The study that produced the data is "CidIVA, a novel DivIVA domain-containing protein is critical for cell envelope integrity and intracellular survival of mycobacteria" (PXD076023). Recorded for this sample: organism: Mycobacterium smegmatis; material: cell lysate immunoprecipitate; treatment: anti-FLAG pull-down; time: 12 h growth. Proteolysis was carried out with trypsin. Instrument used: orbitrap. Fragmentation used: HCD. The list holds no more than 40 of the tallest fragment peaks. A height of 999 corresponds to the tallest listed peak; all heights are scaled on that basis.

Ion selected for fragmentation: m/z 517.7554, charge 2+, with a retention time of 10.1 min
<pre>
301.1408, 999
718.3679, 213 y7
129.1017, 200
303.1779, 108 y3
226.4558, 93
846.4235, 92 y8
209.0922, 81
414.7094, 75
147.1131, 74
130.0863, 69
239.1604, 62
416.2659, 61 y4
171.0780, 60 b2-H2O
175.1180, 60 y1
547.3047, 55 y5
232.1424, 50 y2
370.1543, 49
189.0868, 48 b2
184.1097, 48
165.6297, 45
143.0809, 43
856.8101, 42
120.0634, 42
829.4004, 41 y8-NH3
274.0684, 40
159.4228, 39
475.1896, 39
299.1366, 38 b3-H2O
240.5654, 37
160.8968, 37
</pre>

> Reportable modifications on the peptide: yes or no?
No, nothing to report.

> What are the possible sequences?
STQGNMIAGR, probability 99%

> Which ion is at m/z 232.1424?
At m/z 232.1424 the ion is y2, which denotes the last 2 residues (GR), charge 1+.

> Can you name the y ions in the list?
y1, y2, y3, y4, y5, y7 and y8.